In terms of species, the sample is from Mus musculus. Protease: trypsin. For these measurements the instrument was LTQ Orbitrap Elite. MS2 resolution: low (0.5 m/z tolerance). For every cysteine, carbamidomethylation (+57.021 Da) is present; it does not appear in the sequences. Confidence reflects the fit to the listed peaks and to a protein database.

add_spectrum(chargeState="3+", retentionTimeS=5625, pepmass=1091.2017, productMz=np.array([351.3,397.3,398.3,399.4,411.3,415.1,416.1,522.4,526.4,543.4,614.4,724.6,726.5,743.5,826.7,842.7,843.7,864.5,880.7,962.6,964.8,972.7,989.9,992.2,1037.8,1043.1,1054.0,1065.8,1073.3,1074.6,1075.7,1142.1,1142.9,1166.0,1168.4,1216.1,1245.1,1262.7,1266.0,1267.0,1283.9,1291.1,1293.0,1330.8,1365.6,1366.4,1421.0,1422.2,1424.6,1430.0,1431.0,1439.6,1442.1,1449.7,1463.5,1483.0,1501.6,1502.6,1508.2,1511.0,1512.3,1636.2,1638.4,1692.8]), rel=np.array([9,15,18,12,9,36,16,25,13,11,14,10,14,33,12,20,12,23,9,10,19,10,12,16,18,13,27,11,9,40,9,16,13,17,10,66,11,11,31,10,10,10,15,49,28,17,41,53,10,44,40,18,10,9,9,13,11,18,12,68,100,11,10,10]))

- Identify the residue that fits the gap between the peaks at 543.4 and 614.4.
  Peak-to-peak difference 71.0; matches alanine (A), residue mass 71.0.

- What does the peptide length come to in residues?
  28 residues in total.

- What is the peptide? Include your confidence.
  NHYQAEVFSVNFAESEEAKKVINDFVEK, 0.99

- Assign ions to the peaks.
  b3-18: 397.3
b3-17: 398.3
y4: 522.4
b4-17: 526.4
b4: 543.4
b5: 614.4
b6-17: 726.5
b6: 743.5
y7: 864.5
y17^2+: 992.2
y20^2+: 1142.1
y21^2+: 1216.1
y24^2+: 1365.6
b25^2+: 1449.7
y26^2+: 1511.0